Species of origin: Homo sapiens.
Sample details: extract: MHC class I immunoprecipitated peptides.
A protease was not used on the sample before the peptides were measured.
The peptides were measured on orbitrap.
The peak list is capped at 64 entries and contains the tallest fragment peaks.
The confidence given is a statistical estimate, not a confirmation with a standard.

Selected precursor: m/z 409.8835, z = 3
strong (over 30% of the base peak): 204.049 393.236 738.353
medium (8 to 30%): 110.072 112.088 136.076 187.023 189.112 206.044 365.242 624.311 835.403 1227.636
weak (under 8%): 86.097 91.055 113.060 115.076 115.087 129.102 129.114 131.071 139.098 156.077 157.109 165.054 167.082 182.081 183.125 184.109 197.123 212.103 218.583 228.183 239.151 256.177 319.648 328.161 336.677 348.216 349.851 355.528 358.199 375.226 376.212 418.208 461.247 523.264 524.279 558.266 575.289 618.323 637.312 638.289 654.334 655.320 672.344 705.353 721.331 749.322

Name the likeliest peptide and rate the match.
RVHPNTRANY
Probability correct: 0.99
Next best: none close

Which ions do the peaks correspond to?
b3 = 393.236, y6 = 738.353, immonium H = 110.072, immonium Y = 136.076, parent = 1227.636, a3 = 365.242, y5 = 624.311, y7 = 835.403, immonium R-NH3 = 112.088, b3-H2O = 375.226, b2 = 256.177, y1 = 182.081, y7++ = 418.208, y6-NH3 = 721.331, internal-PN = 212.103, a2 = 228.183, b3-NH3 = 376.212, internal-PNTRAN = 654.334, b3++ = 197.123, y4 = 523.264, a1 = 129.114, internal-PN-CO = 184.109, b2-NH3 = 239.151